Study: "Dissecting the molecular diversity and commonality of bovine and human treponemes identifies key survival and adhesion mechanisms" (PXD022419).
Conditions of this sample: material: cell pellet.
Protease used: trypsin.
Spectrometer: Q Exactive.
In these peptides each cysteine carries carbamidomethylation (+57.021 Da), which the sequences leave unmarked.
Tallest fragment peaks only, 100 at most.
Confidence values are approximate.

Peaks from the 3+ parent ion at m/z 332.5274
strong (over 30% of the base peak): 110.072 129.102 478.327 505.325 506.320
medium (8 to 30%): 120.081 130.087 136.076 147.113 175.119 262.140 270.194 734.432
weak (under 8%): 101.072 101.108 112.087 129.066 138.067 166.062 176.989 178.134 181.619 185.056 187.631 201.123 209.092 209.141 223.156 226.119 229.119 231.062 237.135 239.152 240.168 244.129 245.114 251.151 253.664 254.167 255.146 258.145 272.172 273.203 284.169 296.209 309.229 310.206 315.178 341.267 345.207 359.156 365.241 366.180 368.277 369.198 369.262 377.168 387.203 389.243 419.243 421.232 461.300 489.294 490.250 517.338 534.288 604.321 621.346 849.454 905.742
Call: IRVHIDDK
How sure: near certain, 99%
Modifications: none; Theoretical neutral mass: 994.5560 Da; Precursor mass error: +4.4 ppm; Intensity explained: 65%; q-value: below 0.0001; Order taken from the database: I1-R2
Fragment matches:
* 101.108 = imm K
* 110.072 = imm H
* 112.087 = imm R-NH3
* 129.102 = y1-H2O
* 130.087 = y1-NH3
* 147.113 = y1
* 244.129 = y2-H2O
* 245.114 = y2-NH3
* 253.664 = b4 2+
* 262.140 = y2
* 270.194 = b2
* 310.206 = b5 2+
* 341.267 = a3
* 359.156 = y3-H2O
* 366.180 = internal-HID
* 369.262 = b3
* 377.168 = y3
* 478.327 = a4
* 489.294 = b4-NH3
* 490.250 = y4
* 506.320 = b4
* 734.432 = b6
* 849.454 = b7